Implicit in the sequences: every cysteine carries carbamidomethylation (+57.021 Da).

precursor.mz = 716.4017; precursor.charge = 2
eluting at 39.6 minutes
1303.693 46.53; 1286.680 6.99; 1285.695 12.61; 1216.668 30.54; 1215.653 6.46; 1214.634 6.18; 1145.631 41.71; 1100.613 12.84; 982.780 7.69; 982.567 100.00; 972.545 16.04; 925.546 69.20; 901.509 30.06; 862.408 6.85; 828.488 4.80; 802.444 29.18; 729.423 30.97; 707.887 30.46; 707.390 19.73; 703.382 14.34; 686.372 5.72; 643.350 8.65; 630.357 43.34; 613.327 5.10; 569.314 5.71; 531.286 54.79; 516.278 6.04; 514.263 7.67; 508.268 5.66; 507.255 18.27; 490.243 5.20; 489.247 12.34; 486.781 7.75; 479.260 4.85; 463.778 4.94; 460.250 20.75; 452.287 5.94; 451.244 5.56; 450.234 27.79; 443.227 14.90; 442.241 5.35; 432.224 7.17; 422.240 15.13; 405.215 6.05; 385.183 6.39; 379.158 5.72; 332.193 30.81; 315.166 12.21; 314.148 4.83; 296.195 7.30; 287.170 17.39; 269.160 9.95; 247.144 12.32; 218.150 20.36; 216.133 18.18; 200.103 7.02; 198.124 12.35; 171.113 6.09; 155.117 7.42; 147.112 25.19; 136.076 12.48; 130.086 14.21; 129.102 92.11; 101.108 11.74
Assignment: KSAYGPVVVAQNAK - very high, 99%
Mods: none | Monoisotopic mass: 1430.7882 Da | Share of listed intensity explained: 92% | Cleavages seen: 13 of 13 | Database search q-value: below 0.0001 | Source protein: Pyruvate kinase (BATR1942_12375, A0ABM5M011) | Neutral mass: 1430.789 Da
Fragment annotation: {"a1": 101.108, "y1-18": 129.102, "y1-17": 130.086, "Imm-Y": 136.076, "y1": 147.112, "internal VA": 171.113, "b2-18": 198.124, "internal AQ": 200.103, "b2": 216.133, "y2": 218.150, "b3-18": 269.160, "b3": 287.170, "internal PVV": 296.195, "internal AQN": 314.148, "y3-17": 315.166, "y3": 332.193, "internal SAYG": 379.158, "internal AQNA": 385.183, "a4": 422.240, "b4-18": 432.224, "y4-18": 442.241, "y4-17": 443.227, "b4": 450.234, "y4": 460.250, "a5": 479.260, "b10^2+": 486.781, "b5-18": 489.247, "b5": 507.255, "y5-17": 514.263, "y5": 531.286, "y6-17": 613.327, "y6": 630.357, "b13^2+": 643.350, "b7": 703.382, "precursor-18^2+": 707.390, "precursor-17^2+": 707.887, "y7": 729.423, "b8": 802.444, "y8": 828.488, "b9": 901.509, "y9": 925.546, "b10": 972.545, "y10": 982.567, "b11": 1100.613, "y11": 1145.631, "b12": 1214.634, "y12": 1216.668, "b13": 1285.695, "y13-17": 1286.680, "y13": 1303.693}

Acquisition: The sample was taken from Bacillus atrophaeus ATCC 9372. Peptides were produced with trypsin as the protease. Run on Q Exactive HF.